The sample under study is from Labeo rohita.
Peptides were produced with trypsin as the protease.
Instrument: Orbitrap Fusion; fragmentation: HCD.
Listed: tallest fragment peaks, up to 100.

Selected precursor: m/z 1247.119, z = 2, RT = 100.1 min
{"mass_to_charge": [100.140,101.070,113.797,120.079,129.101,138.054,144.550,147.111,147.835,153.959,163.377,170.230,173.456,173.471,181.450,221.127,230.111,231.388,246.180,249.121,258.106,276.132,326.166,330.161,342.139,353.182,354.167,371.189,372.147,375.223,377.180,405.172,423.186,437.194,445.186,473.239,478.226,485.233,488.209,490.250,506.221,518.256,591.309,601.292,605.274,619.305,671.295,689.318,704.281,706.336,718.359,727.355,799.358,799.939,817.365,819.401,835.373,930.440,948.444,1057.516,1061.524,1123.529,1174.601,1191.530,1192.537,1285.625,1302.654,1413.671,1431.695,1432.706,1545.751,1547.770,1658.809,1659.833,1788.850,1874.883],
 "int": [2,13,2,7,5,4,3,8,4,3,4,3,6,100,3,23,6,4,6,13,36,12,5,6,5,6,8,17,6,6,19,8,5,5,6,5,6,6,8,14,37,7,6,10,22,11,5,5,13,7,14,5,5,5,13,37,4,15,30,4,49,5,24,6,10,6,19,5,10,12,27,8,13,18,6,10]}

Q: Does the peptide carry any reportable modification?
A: None to report.

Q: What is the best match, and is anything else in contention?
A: TFQELSELNEQILETLDDEVK, 0.99

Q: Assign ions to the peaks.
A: [(101.070, "imm Q"), (120.079, "imm F"), (129.101, "y1-H2O"), (147.111, "y1"), (221.127, "a2"), (230.111, "internal QE-CO"), (246.180, "y2"), (249.121, "b2"), (258.106, "internal QE"), (276.132, "internal FQ"), (330.161, "internal ELS"), (353.182, "internal QEL-H2O"), (371.189, "internal QEL"), (372.147, "internal NEQ"), (375.223, "y3"), (377.180, "b3"), (405.172, "internal FQE"), (445.186, "internal TLDD"), (478.226, "a4"), (485.233, "internal LNEQ"), (488.209, "b4-H2O"), (490.250, "y4"), (506.221, "b4"), (518.256, "internal FQEL"), (591.309, "a5"), (601.292, "b5-H2O"), (605.274, "y5"), (619.305, "b5"), (689.318, "b6-NH3"), (706.336, "b6"), (718.359, "y6"), (817.365, "b7-H2O"), (819.401, "y7"), (835.373, "b7"), (930.440, "b8-H2O"), (948.444, "y8"), (1061.524, "y9"), (1174.601, "y10"), (1191.530, "b10"), (1285.625, "y11-NH3"), (1302.654, "y11"), (1413.671, "y12-H2O"), (1431.695, "y12"), (1432.706, "b12"), (1545.751, "b13"), (1658.809, "y14"), (1874.883, "y16")]